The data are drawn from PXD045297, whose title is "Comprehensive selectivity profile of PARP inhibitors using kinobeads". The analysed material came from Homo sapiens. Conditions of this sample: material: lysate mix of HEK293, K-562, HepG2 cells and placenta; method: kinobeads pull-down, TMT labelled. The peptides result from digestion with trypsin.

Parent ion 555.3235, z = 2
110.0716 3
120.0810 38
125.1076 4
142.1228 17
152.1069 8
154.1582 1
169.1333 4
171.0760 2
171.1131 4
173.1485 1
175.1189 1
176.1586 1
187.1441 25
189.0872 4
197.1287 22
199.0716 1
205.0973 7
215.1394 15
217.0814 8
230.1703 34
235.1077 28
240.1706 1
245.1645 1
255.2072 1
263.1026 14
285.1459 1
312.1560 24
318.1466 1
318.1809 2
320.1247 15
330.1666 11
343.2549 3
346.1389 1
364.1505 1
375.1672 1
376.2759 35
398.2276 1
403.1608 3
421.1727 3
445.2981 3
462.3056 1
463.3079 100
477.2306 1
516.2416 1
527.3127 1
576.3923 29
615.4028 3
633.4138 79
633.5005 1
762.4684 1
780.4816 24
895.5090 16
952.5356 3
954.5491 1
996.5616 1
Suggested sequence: LTDFGLSK[TMT6plex] (low); or ITDFGLSK[TMT6plex] (low)
I/L variants: identical fragment masses.
Neutral mass: 1108.632 Da
Peaks accounted for (top candidate):
463.31,y2
633.41,y4
120.08,Imm-F
376.28,y1
230.17,whole tag
576.39,y3
235.11,int DF-CO
187.14,a2
312.16,b3-H2O
780.48,y5
197.13,b2-H2O
895.51,y6
320.12,int DFG
215.14,b2
263.10,int DF
330.17,b3
217.08,int TD
205.10,int FG
171.11,int GL
189.09,int TD-CO
421.17,int TDFG
445.30,y2-H2O
615.40,y4-H2O
318.18,int FGL
199.07,int TD-H2O
346.14,int TDF-H2O
762.47,y5-H2O
996.56,y7
477.23,b4
516.24,b5-H2O
364.15,int TDF